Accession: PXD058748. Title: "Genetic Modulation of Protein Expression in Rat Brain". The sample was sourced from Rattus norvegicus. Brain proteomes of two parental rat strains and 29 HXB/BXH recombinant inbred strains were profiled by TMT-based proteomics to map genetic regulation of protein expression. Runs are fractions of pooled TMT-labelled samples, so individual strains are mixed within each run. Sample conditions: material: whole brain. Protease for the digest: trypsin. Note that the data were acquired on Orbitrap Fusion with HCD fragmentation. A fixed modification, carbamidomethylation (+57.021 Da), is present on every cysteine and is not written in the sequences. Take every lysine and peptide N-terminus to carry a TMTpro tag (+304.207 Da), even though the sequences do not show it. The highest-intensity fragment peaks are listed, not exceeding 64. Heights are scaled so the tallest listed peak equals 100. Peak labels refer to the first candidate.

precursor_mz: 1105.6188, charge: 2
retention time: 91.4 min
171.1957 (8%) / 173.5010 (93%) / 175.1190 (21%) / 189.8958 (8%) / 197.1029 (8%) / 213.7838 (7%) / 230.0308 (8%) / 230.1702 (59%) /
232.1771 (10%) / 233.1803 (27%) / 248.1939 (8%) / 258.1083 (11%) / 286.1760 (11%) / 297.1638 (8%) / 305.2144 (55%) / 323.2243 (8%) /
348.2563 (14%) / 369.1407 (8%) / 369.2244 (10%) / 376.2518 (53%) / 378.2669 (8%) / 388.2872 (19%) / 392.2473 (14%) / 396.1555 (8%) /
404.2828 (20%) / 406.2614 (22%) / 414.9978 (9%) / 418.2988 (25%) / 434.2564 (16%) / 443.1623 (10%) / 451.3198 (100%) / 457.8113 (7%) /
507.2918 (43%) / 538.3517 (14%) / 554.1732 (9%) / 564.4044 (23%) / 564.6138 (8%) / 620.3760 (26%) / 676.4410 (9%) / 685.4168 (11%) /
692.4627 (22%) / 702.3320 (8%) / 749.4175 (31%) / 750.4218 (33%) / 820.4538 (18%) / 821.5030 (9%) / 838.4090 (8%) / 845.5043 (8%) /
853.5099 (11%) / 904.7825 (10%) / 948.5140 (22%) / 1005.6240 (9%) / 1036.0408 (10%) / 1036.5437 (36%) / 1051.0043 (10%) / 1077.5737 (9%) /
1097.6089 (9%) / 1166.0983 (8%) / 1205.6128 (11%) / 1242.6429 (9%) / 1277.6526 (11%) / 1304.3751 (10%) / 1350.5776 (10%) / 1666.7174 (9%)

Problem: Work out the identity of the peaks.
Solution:
ion	m/z
whole tag	305.21
a1	348.26
b1	376.25
y1	451.32
b2	507.29
y2	564.40
b3	620.38
y3	692.46
b4	749.42
b5	820.45
y4	821.50
b6	948.51
y6	1005.62
b8	1205.61

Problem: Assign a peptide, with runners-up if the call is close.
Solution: AMLEAQQEALEQLK 99%

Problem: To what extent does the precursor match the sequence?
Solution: Calc. m/z 1105.6210, error -1.9 ppm.

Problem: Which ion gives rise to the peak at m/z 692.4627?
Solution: The peak at m/z 692.4627 belongs to y3, i.e. the last 3 residues (QLK), charge 1+.